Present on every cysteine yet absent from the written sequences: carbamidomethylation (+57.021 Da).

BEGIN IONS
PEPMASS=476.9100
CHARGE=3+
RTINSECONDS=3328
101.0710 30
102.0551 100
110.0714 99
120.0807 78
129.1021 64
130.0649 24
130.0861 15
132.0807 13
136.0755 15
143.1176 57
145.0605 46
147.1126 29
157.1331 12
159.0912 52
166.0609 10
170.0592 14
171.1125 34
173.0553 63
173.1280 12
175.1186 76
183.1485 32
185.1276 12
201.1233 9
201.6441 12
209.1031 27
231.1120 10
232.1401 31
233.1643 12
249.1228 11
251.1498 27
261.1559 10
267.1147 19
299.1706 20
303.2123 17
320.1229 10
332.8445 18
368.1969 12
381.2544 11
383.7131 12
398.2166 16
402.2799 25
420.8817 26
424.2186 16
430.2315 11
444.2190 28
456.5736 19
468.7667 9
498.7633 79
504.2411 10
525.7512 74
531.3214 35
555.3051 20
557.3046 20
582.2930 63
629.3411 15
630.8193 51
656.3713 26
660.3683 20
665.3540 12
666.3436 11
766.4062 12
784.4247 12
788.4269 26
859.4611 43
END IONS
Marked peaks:
| m/z | ion |
|---|---|
| 175.1186 | y1 +R |
| 303.2123 | y2 +K |
| 402.2799 | y3 +V |
| 201.6441 | y3(2+) |
| 531.3214 | y4 +E |
| 660.3683 | y5 +E |
| 788.4269 | y6 +Q |
| 859.4611 | y7 +A |
| 430.2315 | y7(2+) |
| 498.7633 | y8(2+) +H |
| 332.8445 | y8(3+) |
| 555.3051 | y9(2+) +L |
| 173.0553 | b1 +[Carbamyl]-E |
| 320.1229 | b2 +F |
| 145.0605 | a1 |
| 398.2166 | int(FLH) |
| 101.0710 | imm Q |
| 102.0551 | imm E |
| 110.0714 | imm H |
| 120.0807 | imm F |
Top hit: [Carbamyl]-EFLHAQEEVKR (high, 90%)
Modified residues: carbamylation on the N-terminus | Chemical formula: C62H97N19O20 | Share of listed intensity explained: 45% | From protein: 26S proteasome regulatory subunit 6B (PSMC4, P43686) | Taxon: Homo sapiens | Residues whose order the peaks leave open: none

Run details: The analysed material came from Homo sapiens. Experimental condition: material: cultured cells; fraction: HILIC fraction 10. Digestion: trypsin. The spectra were recorded with HCD fragmentation.